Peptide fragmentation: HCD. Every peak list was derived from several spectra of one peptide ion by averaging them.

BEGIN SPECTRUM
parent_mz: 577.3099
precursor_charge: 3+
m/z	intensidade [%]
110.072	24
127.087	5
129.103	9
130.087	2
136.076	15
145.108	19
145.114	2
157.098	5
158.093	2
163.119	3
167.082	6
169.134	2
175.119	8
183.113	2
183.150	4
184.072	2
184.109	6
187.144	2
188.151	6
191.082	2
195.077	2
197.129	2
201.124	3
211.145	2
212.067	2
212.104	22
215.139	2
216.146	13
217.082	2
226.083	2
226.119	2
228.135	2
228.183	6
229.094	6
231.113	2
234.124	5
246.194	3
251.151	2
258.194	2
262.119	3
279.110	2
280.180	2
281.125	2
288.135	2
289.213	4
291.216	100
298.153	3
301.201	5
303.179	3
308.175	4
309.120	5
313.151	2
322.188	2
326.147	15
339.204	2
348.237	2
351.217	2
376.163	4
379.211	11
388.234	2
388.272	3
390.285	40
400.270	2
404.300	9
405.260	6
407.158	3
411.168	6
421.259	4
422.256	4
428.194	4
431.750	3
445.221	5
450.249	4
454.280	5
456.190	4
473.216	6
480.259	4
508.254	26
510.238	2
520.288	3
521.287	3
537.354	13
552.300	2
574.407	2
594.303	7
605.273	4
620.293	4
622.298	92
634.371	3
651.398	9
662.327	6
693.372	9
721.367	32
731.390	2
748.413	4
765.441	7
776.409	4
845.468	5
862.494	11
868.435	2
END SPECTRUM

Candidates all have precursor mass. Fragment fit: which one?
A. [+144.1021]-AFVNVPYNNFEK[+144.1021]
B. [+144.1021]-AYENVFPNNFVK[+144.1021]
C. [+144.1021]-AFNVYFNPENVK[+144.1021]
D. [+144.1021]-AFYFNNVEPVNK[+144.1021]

B; [+144.1021]-AYENVFPNNFVK[+144.1021].

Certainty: 99%
Annotated peaks: y1 (291.216), y2 (390.285), y3 (537.354), y4 (651.398), y5 (765.441), y6 (862.494), y6++ (431.750), b1 (216.146), b2 (379.211), b3 (508.254), b4 (622.298), b5 (721.367), b6 (868.435), y4-NH3 (634.371), y5-NH3 (748.413), y6-NH3 (845.468), b4-NH3 (605.273), a1 (188.151), a2 (351.217), a3 (480.259), a4 (594.303), a5 (693.372), int PN-CO (184.109), int PN (212.104), int NN (229.094), int NF-CO (234.124), int NF (262.119), int PNN (326.147), int NNF (376.163), int YEN (407.158), int FPNN (473.216), Imm-Y (136.076), intact tag (145.108)